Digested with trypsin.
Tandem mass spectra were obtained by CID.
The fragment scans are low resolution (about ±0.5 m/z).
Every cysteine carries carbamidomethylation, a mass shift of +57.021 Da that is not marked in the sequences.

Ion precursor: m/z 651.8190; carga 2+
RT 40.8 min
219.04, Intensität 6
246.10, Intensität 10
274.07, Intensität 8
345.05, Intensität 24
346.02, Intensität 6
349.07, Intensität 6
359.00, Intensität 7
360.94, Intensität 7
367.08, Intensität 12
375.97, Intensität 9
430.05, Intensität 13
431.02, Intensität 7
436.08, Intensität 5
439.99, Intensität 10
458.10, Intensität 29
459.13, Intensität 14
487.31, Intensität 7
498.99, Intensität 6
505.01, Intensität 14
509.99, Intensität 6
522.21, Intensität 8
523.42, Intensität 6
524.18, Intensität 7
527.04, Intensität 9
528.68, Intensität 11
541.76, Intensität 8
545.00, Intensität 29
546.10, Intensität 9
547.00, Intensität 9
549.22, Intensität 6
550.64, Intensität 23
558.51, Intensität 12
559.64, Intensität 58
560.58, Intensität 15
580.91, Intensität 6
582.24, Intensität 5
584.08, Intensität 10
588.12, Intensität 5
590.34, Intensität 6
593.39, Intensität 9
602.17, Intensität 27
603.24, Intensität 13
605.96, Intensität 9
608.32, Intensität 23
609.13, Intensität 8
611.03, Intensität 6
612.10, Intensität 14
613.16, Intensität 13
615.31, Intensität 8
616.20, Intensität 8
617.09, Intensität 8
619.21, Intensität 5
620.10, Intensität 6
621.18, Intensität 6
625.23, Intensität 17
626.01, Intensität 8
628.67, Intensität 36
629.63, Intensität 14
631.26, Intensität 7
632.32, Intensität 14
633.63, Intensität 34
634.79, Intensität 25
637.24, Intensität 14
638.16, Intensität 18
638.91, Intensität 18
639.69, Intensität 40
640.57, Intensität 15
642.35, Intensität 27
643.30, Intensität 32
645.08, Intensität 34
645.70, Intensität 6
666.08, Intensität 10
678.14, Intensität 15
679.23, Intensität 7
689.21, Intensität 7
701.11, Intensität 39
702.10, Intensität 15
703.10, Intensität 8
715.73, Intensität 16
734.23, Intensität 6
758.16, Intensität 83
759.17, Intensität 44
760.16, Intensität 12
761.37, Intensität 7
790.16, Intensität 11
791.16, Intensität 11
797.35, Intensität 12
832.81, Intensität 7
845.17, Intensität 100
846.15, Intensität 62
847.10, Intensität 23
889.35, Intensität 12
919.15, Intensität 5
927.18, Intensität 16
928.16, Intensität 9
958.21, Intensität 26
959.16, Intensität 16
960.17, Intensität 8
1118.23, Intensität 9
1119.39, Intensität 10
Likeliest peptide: SPCLSGPVCGLR
Assignment confidence: 99%
Mods: only the fixed ones; Chemical formula: C53H91N17O17S2; Error: +1.1 ppm; Matched intensity: 41%; Cleavages seen: 6 of 11; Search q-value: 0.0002; Order taken from the database: C3-L4, P7-V8, C9-R12
Peak annotations: 345.05 (y3 or b3) | 430.05 (a4) | 439.99 (b4-H2O) | 458.10 (b4) | 505.01 (y4) | 527.04 (b5-H2O) | 545.00 (b5) | 546.10 (b5 M+1) | 559.64 (y10++) | 584.08 (b6-H2O) | 602.17 (b6) | 603.24 (b6 M+1) | 608.32 (y11++) | 701.11 (y6) | 702.10 (y6 M+1) | 758.16 (y7) | 759.17 (y7 M+1) | 845.17 (y8) | 846.15 (y8 M+1) | 958.21 (b9 or y9) | 1118.23 (y10)